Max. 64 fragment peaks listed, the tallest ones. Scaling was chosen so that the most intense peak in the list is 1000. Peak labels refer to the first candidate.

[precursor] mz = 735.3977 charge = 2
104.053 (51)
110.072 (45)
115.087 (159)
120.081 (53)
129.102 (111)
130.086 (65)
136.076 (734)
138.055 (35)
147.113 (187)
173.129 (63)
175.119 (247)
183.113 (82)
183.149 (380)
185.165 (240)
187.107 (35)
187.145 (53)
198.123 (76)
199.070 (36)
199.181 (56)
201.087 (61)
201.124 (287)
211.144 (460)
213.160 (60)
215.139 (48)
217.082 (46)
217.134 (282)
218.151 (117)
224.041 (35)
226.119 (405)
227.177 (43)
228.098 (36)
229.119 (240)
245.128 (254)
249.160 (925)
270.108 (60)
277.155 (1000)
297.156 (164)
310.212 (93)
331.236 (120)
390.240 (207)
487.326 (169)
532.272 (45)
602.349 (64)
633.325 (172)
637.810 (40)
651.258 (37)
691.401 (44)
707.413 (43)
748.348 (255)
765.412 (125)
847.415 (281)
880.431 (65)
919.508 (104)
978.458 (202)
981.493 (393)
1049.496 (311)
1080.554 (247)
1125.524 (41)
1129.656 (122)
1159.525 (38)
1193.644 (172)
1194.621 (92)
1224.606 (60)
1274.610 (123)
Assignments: 129.102 -> y1-18; 130.086 -> y1-17; 136.076 -> immonium Y; 147.113 -> y1; 185.165 -> LV-28 internal; 199.070 -> TD-18 internal; 199.181 -> LL-28 internal; 201.124 -> y2-17; 213.160 -> LV internal; 217.082 -> TD internal; 218.151 -> y2; 227.177 -> LL internal; 249.160 -> a2; 277.155 -> b2; 331.236 -> y3; 390.240 -> b3; 487.326 -> y5; 532.272 -> y10-17^2+; 602.349 -> y6; 765.412 -> y7; 981.493 -> y9; 1080.554 -> y10; 1193.644 -> y11
Peptide: YLLVTDYDGVLAK - near certain, 99%
Modifications: none; Monoisotopic mass: 1468.7813 Da; Error: -0.3 ppm; Backbone bonds with an ion: 9 of 12; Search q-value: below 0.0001; From protein: DNA methyltransferase A (dnmA, O31504); Position in protein: 90-102

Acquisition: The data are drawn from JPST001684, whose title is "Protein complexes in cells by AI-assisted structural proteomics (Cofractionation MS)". Species of origin: Bacillus subtilis subsp. subtilis str. 168. Cleaved with trypsin. Instrument of acquisition: Q Exactive.